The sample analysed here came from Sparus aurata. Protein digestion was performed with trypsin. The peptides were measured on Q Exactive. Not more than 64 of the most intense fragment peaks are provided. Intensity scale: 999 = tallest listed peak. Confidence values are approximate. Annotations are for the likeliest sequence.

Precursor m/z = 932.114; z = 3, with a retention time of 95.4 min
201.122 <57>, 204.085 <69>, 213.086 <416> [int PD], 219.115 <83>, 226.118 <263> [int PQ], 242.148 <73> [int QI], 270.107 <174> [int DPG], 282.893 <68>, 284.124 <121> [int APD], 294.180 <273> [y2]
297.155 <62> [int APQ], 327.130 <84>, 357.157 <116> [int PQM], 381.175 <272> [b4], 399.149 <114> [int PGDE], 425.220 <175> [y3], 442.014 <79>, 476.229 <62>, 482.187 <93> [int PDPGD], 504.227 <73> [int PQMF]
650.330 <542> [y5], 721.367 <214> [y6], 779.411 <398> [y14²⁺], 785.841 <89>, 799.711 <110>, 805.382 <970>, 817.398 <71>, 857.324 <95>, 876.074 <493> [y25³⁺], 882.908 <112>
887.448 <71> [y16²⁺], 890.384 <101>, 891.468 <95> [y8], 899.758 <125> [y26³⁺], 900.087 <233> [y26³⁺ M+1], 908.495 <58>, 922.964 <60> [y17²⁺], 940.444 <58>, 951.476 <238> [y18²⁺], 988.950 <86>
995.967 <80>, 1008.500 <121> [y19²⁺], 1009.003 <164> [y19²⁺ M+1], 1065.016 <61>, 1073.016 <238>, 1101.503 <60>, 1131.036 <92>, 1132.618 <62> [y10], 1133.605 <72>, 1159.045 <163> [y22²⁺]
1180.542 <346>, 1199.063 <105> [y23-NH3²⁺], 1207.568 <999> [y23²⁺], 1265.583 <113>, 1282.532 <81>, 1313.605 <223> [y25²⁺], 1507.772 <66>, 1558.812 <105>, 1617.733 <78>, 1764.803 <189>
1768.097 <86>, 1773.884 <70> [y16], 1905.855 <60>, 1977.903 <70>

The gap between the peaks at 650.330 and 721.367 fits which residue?
The spacing comes out at 71.037. That corresponds to alanine (A), residue mass 71.037.

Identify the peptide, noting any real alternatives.
PAPDPGDENGASEPRGDQIGIAPQMFK, very high, 99%